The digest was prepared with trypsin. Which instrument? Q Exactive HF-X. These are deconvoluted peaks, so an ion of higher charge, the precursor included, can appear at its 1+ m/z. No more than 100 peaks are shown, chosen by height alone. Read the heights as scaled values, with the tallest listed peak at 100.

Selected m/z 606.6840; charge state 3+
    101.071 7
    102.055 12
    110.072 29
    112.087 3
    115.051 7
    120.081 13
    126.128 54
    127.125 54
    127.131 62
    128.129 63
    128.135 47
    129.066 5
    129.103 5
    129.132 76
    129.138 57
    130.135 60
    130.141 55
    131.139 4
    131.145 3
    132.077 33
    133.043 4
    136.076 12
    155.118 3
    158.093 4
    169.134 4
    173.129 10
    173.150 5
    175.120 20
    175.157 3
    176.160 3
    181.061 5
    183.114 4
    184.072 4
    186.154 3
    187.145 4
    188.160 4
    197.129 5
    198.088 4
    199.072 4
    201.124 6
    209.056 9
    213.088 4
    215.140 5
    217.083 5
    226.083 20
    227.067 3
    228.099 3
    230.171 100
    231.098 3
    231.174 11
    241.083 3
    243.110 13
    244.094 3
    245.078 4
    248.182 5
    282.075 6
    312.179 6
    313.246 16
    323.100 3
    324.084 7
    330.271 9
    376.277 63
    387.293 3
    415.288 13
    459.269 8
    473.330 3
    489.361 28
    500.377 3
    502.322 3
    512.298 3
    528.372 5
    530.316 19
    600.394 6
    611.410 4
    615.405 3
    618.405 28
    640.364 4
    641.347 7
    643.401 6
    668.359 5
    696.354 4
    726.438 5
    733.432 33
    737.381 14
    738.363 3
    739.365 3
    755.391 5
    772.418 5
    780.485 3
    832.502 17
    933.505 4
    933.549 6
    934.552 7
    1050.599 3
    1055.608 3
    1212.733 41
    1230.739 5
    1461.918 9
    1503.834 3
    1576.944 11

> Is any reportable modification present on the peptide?
Yes. The peptide carries the following: a TMT 6/10/11-plex tag on K5 and a TMT 6/10/11-plex tag on K12.

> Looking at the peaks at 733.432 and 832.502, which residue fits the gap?
Delta = 99.070; match: valine (V) (residue mass 99.068).

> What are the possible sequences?
NQDGK(tmt)ITVDELK(tmt) - 99%

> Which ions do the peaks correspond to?
376.277  y1
489.361  y2
618.405  y3
733.432  y4
832.502  y5
933.549  y6
243.110  b2
772.418  b5
600.394  y3-H2O
226.083  b2-NH3
755.391  b5-NH3
528.372  int GK(tmt)I
530.316  int DGK(tmt)
643.401  int DGK(tmt)I
101.071  imm Q
102.055  imm E
230.171  whole tag
126.128  tag reporter
127.125  tag reporter
127.131  tag reporter
128.129  tag reporter
128.135  tag reporter
129.132  tag reporter
129.138  tag reporter
130.135  tag reporter
130.141  tag reporter
131.139  tag reporter
131.145  tag reporter
231.174  whole tag+i
934.552  y6+i